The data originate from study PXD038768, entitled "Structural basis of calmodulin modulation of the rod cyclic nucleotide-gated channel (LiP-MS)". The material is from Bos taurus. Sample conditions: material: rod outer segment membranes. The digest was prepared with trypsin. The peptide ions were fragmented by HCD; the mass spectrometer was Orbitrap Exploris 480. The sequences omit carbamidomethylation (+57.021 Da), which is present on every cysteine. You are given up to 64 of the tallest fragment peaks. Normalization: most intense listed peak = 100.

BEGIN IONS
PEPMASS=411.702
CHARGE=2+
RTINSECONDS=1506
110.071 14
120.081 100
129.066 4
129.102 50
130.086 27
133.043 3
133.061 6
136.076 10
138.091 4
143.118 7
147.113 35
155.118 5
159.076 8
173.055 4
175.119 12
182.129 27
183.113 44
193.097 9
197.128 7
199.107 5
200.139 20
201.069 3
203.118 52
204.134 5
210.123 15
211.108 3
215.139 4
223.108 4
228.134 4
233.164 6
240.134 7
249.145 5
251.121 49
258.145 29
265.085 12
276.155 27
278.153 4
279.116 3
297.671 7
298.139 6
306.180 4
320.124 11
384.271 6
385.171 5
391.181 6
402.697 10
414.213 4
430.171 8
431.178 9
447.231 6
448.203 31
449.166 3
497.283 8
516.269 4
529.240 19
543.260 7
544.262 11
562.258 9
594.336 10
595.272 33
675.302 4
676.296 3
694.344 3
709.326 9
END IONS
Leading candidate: QVFGDEK
ID confidence: near certain, 99%
Modified residues: none
Chemical formula: C36H55N9O13
Calculated mass: 821.3919 Da
Explained intensity: 52%
Bonds covered: 6 of 6
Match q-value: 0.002
Measured neutral mass: 821.389 Da
Order taken from the database: none
Fragment matches: 120.081 -> F immonium; 129.102 -> y1-H2O; 130.086 -> y1-NH3; 147.113 -> y1; 173.055 -> internal GD; 200.139 -> a2; 210.123 -> b2-H2O; 211.108 -> b2-NH3; 228.134 -> b2; 258.145 -> y2-H2O; 276.155 -> y2; 298.139 -> y5²⁺; 320.124 -> internal FGD; 391.181 -> y3; 402.697 -> parent-H2O²⁺; 414.213 -> b4-H2O; 431.178 -> y4-NH3; 448.203 -> y4; 449.166 -> internal FGDE; 529.240 -> b5-H2O; 595.272 -> y5; 676.296 -> b6; 694.344 -> y6